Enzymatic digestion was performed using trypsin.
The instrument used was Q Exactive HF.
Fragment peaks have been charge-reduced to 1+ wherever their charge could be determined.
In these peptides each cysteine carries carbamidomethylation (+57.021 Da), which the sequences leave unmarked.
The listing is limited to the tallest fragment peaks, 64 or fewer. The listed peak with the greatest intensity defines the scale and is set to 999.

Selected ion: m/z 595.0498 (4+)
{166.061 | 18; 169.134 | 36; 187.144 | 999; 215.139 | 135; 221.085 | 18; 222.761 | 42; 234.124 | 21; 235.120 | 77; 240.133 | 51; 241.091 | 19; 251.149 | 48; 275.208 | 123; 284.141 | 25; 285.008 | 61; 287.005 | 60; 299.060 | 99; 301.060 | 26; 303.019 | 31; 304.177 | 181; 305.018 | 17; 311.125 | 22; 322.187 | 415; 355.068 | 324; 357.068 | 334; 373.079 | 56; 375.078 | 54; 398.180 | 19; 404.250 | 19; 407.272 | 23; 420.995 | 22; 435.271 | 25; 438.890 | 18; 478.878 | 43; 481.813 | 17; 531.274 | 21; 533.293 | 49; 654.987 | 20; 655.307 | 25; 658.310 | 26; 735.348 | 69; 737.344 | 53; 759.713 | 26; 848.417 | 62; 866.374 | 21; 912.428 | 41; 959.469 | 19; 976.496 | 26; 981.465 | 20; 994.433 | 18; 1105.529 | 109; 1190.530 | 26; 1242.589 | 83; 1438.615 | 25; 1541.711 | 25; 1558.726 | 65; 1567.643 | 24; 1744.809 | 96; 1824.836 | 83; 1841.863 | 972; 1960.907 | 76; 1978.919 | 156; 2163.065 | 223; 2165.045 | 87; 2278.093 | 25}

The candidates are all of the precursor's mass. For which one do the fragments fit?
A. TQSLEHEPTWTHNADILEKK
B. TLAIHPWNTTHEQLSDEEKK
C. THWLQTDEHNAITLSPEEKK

B; TLAIHPWNTTHEQLSDEEKK.

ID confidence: 99%
Annotation:
275.208 → y_2
404.250 → y_3
533.293 → y_4
735.348 → y_6
976.496 → y_8
1105.529 → y_9
1242.589 → y_10
1558.726 → y_13
1744.809 → y_14
1841.863 → y_15
1978.919 → y_16
2163.065 → y_18
215.139 → b_2
959.469 → y_8-NH3
1541.711 → y_13-NH3
1824.836 → y_15-NH3
912.428 → y_15-H2O++
1960.907 → y_16-H2O
981.465 → y_16-NH3++
187.144 → a_2
235.120 → int(HP)
251.149 → int(IH)
284.141 → int(PW)
322.187 → int(AIH)
398.180 → int(PWN)
435.271 → int(LAIH)